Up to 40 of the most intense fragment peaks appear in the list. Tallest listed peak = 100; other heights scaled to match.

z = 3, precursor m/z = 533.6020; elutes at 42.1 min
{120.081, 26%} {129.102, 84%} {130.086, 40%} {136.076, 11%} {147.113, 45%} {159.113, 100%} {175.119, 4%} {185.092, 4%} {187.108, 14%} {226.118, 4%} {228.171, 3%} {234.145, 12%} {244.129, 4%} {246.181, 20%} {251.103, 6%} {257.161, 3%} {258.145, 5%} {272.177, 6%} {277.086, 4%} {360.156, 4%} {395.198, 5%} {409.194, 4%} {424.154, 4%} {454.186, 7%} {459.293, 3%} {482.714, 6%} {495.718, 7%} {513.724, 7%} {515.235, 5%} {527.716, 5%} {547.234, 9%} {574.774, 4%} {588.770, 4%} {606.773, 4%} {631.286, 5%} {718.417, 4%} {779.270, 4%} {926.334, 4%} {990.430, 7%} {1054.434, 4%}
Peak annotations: y1 +K 147.113, y2 +V 246.181, b2 +SV 187.108, b7++ 409.194, b8++ +M[Oxidation] 482.714, b9++ +E 547.234, y1-H2O 129.102, y1-NH3 130.086, y2-H2O 228.171, y6-CH4SO 718.417, a2 159.113, internal KD 244.129, internal YS 251.103, internal M[Oxidation]E 277.086, internal M[Oxidation]EF 424.154, F immonium 120.081, Y immonium 136.076
Rank 1: SVKDYSHM[Oxidation]EFIVK
Confidence in the match: 0.99
Mass error: +2.0 ppm
Matched intensity: 77%
Backbone bonds with an ion: 6 of 12
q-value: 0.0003

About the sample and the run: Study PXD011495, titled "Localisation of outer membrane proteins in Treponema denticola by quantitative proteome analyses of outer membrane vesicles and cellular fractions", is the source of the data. The sample derives from Treponema denticola ATCC 35405. The sample: strain: ATCC 35405. Proteins were proteolysed with trypsin. Tandem mass spectra were obtained on Q Exactive by means of HCD fragmentation.